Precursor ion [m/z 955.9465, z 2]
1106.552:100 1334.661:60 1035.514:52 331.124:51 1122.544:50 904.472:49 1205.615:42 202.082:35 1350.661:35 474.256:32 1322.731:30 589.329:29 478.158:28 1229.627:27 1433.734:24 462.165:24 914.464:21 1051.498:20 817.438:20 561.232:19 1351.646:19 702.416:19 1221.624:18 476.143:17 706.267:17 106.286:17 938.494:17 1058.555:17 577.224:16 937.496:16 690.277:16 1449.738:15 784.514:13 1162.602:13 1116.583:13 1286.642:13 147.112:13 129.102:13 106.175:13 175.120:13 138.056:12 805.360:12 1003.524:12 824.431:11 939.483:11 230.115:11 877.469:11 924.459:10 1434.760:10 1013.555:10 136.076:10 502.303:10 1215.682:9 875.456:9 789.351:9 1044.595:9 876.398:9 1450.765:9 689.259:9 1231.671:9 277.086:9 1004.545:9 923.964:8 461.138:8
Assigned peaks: 147.112 is y(1) +K, 502.303 is y(4) +NQL, 589.329 is y(5) +S, 702.416 is y(6) +I, 817.438 is y(7) +D, 904.472 is y(8) +S, 1035.514 is y(9) +M, 1106.552 is y(10) +A, 1205.615 is y(11) +V, 1334.661 is y(12) +E, 1433.734 is y(13) +V, 202.082 is b(2) +SN, 331.124 is b(3) +E, 478.158 is b(4) +M(+15.99), 577.224 is b(5) +V, 706.267 is b(6) +E, 129.102 is y(1)-H2O, 461.138 is b(4)-NH3, 277.086 is internal-EM(+15.99)
Call: SNEM(+15.99)VEVAMSDISNQLK (highly likely); SNEMVEVAM(+15.99)SDISNQLK (less likely)
The site of the modification is ambiguous.
Modified residues: oxidation on M4 | Formula: C77H131N21O31S2 | Calculated mass: 1909.8761 Da | Precursor neutral mass: 1909.878 Da | Residues the ladder does not order: S1-N2, N14-L16

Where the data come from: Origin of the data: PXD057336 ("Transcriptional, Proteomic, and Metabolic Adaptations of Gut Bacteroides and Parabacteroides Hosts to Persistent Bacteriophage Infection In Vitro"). Digestion: trypsin. These are HCD spectra acquired on Orbitrap Exploris 480.